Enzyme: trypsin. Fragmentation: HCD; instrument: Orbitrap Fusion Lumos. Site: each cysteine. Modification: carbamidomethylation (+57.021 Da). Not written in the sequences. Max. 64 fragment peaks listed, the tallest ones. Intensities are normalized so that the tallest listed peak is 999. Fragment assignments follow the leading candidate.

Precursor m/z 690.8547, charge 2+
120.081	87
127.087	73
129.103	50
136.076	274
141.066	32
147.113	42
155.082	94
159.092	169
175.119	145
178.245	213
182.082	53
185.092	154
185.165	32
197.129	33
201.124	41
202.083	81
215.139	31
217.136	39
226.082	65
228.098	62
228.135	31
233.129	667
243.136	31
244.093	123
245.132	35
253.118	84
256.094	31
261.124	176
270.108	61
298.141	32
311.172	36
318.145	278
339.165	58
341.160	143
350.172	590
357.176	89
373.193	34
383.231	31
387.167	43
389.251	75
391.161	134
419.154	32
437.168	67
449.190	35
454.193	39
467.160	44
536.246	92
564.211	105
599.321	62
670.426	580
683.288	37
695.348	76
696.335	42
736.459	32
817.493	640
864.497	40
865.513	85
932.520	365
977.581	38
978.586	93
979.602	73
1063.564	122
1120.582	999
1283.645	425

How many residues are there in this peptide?
Peptide length = 12 residues.

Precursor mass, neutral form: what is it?
1379.695 Da = 2 × (m/z − 1.00728).

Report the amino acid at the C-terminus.
Arginine, R.

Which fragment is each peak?
175.119,y1 +R
389.251,y3 +TI
670.426,y6 +PAI
817.493,y7 +F
932.520,y8 +D
1063.564,y9 +M
1120.582,y10 +G
1283.645,y11 +Y
261.124,b2 +PY
318.145,b3 +G
449.190,b4 +M
564.211,b5 +D
233.129,a2
197.129,int(IT-H2O)
215.139,int(IT)
383.231,int(PAIT)
467.160,int(YGMD)
120.081,immonium F
136.076,immonium Y

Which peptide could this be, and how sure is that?
PYGMDFPAITIR, 99%

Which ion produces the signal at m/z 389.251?
At m/z 389.251 the ion is y3, which denotes the last 3 residues (TIR), charge 1+.

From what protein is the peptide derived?
Homoserine O-acetyltransferase (metXA, Q2RIW8), residues 115 to 126 (shared; other genes: 1).